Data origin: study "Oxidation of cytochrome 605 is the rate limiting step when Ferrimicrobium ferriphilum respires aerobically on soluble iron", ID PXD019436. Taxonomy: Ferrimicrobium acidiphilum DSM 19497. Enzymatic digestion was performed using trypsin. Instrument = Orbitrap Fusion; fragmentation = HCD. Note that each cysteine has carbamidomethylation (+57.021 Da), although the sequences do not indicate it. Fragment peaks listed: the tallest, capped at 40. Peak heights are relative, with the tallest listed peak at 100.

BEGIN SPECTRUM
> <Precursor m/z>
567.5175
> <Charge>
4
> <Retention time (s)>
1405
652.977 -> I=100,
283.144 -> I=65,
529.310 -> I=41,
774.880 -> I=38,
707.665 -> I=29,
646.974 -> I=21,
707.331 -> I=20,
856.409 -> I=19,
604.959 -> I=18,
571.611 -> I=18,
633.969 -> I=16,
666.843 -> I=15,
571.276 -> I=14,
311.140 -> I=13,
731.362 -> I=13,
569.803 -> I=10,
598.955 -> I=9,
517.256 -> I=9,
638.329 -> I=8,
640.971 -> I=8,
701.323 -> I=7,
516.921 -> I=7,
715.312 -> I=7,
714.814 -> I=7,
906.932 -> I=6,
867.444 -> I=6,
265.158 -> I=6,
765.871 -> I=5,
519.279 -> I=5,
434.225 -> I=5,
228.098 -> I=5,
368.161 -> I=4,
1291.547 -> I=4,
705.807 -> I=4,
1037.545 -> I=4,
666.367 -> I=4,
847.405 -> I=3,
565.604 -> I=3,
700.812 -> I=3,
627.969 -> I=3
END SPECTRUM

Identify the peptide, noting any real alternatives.
FYGSTYSQ[Deamidated]GHTGLGGSHPISGR, 99%

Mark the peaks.
265.158 → y5++
283.144 → a2+
311.140 → b2+
368.161 → b3+
434.225 → y9++
516.921 → y16+++
517.256 → y16+++ M+1
519.279 → y11++
529.310 → y5+
569.803 → y12++
571.276 → y17+++
571.611 → y17+++ M+1
604.959 → y18+++
633.969 → y19+++
638.329 → y13++
652.977 → y20+++
666.367 → y6+
666.843 → y14++
700.812 → b13++
707.331 → y21+++
707.665 → y21+++ M+1
731.362 → y15++
765.871 → y16-H2O++
774.880 → y16++
847.405 → y17-H2O++
856.409 → y17++
867.444 → y9+
906.932 → y18++
1037.545 → y11+

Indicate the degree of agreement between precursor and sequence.
m/z calculated: 567.5174. Resulting error: +0.3 ppm.

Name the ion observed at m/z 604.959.
That's y18+++ at m/z 604.959, in other words the last 18 residues (TYSQGHTGLGGSHPISGR), charge 3+.

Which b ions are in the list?
b2, b3 and b13.

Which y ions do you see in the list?
y5, y6, y9, y11, y12, y13, y14, y15, y16, y17, y18, y19, y20 and y21.